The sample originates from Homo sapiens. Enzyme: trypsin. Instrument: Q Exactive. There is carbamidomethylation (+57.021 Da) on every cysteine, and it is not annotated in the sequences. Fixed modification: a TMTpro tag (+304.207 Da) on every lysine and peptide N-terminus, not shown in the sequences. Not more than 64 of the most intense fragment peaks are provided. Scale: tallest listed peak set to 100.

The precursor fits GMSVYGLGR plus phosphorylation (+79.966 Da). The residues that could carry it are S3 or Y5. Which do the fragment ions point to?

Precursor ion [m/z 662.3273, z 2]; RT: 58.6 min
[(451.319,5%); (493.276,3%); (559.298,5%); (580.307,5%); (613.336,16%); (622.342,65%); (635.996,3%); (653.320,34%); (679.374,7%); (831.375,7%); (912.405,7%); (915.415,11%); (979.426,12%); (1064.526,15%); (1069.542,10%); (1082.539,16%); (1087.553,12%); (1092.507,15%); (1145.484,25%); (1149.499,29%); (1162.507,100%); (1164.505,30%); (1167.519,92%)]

Position of the modification: Y5. Written out: GMSVY[Phospho]GLGR. Placement on Y5 fits b(3) at 580.307 and b(4) at 679.374; placement on S3 does not.

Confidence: 99%
Fragment annotation: {"b(2)": 493.276, "b(3)": 580.307, "precursor-H3PO4++": 613.336, "precursor-H2O++": 653.320, "b(4)": 679.374, "y(7)": 831.375, "b(6)": 979.426, "b(7)": 1092.507}